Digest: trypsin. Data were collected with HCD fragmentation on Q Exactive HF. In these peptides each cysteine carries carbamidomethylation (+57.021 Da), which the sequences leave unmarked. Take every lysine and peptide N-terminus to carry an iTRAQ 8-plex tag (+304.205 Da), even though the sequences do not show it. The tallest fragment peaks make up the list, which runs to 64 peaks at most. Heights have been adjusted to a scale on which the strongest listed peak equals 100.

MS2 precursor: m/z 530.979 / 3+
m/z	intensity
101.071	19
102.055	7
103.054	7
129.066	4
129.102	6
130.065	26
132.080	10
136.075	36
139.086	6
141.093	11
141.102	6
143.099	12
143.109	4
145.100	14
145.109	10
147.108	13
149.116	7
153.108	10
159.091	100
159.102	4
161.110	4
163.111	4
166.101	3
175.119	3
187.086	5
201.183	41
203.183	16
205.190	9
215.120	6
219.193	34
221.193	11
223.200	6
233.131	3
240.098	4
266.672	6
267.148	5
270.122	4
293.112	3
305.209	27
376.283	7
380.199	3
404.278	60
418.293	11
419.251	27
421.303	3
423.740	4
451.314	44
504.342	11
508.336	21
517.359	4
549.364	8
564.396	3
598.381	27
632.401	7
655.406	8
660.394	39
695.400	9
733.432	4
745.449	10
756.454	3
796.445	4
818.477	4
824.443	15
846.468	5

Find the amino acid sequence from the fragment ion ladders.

Precursor: m/z 530.979; charge: 3+; neutral mass: 1589.915 Da.

The y ions, taken from the C-terminus, build up from water plus a proton (19.018):
y1 451.314: +432.296 = K(+304.21)
y2 598.381: +147.067 = F
y3 745.449: +147.068 = F
Between the last y ion and the whole peptide (MH+): 845.47 = a gap (residues unknown)

b ions, from the N-terminus, starting at a proton (1.007):
b1 404.278: +403.271 = V with the terminal +304.21
b3 660.394: +256.116 = tentatively Q + Q
b4 846.468: +186.074 = W
Last b -> MH+ - H2O (whole peptide): 726.44 = a gap (residues unknown)

These singly charged ions give only part of the sequence: V<gap 256.116>WFFK.

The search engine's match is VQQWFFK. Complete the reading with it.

256.116 Da is QQ, whose residues add up to 256.117.
Calculated mass 1589.918 Da; observed 1589.915 Da.

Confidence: very strong, 98%
Assigned peaks:
Imm-Q: 101.071
Imm-W: 159.091
whole tag: 305.209
a1: 376.283
b1: 404.278
y1: 451.314
a2: 504.342
y2: 598.381
a3: 632.401
b3: 660.394
y3: 745.449
a4: 818.477
b4: 846.468